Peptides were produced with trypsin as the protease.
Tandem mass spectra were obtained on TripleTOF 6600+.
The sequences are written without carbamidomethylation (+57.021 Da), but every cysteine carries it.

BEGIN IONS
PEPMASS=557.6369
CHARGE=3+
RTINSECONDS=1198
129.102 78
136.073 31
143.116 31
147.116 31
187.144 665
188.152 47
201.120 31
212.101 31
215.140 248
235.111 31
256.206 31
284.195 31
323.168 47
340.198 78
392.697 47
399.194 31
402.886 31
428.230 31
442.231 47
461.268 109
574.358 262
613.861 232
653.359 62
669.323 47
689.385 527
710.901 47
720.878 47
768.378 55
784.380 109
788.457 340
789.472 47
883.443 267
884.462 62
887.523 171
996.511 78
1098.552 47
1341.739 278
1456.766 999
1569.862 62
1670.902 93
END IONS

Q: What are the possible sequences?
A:
* TLDDPNKVVDLGSGLK [confident]

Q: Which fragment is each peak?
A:
- 129.102: y1-18
- 187.144: a2
- 212.101: internal-PN
- 215.140: b2
- 340.198: internal-PNK
- 392.697: b7^2
- 442.231: b8^2
- 461.268: y5
- 574.358: y6
- 613.861: y12^2
- 653.359: internal-PNKVVD
- 689.385: y7
- 784.380: b7
- 788.457: y8
- 887.523: y9
- 1341.739: y13
- 1456.766: y14
- 1569.862: y15
- 1670.902: parent

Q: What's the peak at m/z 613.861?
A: m/z 613.861 is labelled y12^2, which refers to the last 12 residues (PNKVVDLGSGLK), charge 2+.

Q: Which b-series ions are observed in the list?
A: b2, b7 and b8.